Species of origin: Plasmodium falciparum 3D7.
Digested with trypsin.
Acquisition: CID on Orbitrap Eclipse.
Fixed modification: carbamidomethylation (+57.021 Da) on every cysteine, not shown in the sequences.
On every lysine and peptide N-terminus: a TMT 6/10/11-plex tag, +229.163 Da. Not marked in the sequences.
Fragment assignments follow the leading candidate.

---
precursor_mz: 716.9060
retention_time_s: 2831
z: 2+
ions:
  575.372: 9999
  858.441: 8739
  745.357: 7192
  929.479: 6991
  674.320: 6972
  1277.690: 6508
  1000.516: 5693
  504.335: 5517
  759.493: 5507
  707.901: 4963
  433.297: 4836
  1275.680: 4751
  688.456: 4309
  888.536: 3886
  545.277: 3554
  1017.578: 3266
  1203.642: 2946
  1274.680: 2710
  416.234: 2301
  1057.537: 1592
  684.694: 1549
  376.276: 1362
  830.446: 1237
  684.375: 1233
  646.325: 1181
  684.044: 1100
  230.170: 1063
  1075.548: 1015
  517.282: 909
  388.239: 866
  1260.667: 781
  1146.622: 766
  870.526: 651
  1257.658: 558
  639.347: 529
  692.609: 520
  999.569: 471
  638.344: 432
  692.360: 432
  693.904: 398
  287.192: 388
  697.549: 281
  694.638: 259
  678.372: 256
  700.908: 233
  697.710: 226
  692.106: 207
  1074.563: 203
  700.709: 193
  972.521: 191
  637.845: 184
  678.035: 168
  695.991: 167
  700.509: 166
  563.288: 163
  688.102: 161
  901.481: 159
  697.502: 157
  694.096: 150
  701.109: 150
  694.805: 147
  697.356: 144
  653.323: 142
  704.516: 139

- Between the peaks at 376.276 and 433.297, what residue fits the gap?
  A gap of 57.021 fits glycine (G), residue mass 57.021.

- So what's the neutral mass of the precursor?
  1431.797 Da, which is the difference m/z − 1.00728 multiplied by 2.

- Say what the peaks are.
  376.276: y1 +K | 433.297: y2 +G | 504.335: y3 +A | 575.372: y4 +A | 688.456: y5 +I | 759.493: y6 +A | 888.536: y7 +E | 1017.578: y8 +E | 1146.622: y9 +E | 287.192: b1 +G | 416.234: b2 +E | 545.277: b3 +E | 674.320: b4 +E | 745.357: b5 +A | 858.441: b6 +I | 929.479: b7 +A | 1000.516: b8 +A | 1057.537: b9 +G | 870.526: y7-H2O | 999.569: y8-H2O | 388.239: a2 | 517.282: a3 | 646.325: a4 | 830.446: a6 | 901.481: a7 | 972.521: a8 | 707.901: prec-H2O 2+ | 230.170: cleaved tag

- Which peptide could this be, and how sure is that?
  GEEEAIAAGK (99%)

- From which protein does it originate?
  Phosphoglycerate mutase (PF3D7_1120100, Q8IIG6), residues 34 to 43.

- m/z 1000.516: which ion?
  Ion: b8. m/z: 1000.516. Corresponds to the first 8 residues (GEEEAIAA), charge 1+.